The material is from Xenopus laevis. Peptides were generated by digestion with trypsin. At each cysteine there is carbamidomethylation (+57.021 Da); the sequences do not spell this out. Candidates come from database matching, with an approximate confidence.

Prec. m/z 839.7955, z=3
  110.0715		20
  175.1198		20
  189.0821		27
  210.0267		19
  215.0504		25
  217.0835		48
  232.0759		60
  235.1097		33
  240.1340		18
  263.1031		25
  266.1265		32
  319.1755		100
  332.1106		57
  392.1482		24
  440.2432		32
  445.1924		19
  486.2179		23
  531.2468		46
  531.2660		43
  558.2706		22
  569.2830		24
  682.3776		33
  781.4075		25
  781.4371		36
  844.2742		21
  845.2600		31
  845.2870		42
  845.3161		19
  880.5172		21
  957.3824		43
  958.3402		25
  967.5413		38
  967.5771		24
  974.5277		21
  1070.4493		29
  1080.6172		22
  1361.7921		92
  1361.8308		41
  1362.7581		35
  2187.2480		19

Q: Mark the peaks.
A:
175.1198  y1
440.2432  y3
569.2830  y4
682.3776  y5
781.4371  y6
880.5172  y7
967.5413  y8
1080.6172  y9
1361.7921  y12
2187.2480  y19
232.0759  b2
445.1924  b4
558.2706  b5
486.2179  internal GYHQ
110.0715  immonium H

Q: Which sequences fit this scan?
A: ACVNLIGYHQPLALSVVLEHQR
Certainty: 90%
Other candidates: n/a

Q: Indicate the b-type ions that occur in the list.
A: b2, b4 and b5.

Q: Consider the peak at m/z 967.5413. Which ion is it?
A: Ion y8 is the peak at m/z 967.5413: the last 8 residues (SVVLEHQR), charge 1+.